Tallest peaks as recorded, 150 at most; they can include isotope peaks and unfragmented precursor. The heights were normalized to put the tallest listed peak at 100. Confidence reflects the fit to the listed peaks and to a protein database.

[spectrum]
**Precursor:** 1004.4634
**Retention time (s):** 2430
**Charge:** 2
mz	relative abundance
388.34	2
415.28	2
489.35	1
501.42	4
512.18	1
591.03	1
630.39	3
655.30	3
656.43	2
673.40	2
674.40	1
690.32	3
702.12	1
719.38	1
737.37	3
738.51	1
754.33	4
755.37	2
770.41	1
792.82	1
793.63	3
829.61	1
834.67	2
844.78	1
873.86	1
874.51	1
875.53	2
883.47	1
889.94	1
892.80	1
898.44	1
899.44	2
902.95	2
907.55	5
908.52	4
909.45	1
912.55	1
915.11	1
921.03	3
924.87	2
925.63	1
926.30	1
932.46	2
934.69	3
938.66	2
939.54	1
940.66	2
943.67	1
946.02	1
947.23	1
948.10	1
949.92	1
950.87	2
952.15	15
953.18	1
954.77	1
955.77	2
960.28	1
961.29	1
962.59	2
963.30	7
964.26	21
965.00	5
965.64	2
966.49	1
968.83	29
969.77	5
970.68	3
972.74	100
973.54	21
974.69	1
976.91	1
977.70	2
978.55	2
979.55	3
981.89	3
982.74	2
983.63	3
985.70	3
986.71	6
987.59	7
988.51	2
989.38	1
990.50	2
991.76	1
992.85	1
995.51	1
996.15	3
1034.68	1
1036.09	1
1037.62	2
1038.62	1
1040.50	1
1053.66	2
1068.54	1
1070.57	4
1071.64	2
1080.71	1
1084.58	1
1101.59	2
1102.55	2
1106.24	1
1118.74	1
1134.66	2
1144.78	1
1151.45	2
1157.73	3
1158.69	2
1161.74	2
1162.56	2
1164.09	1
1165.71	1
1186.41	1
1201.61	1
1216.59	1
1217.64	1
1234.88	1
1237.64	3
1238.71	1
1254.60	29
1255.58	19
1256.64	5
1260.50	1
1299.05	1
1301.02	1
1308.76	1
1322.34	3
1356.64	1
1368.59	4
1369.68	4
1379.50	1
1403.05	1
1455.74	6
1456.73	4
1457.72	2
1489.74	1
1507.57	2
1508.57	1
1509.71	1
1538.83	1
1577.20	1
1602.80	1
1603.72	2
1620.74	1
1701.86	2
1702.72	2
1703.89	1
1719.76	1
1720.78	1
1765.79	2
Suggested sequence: KNYM[+15.9949]SNPSYNYEIVNR
Assignment confidence: 99%
Molecular formula: C87H130N24O29S | Backbone bonds with an ion: 9 of 15 | Protein: Cytoplasmic dynein 1 heavy chain 1 (Dync1h1, Q9JHU4) | Protein positions: 3367-3382
Assigned peaks: y4 501.42, y5 630.39, b6-NH3 737.37, b6-NH3 isotope 738.51, b6 754.33, b6 isotope 755.37, y7 907.55, y8 1070.57, y8 isotope 1071.64, b9 1101.59, y9 1157.73, y9 isotope 1158.69, y10-NH3 1237.64, y10-NH3 isotope 1238.71, y10 1254.60, y10 isotope 1255.58, y11 1368.59, y11 isotope 1369.68, y12 1455.74, y12 isotope 1456.73, b12 1507.57, b12 isotope 1508.57, y14 1765.79

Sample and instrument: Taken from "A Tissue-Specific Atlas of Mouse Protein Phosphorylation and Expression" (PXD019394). The sample originates from Mus musculus. The peptides come from proteins digested with trypsin. Fragment spectra were generated by CID and measured on LTQ Orbitrap. Expect fragment mass errors of up to 0.5 m/z.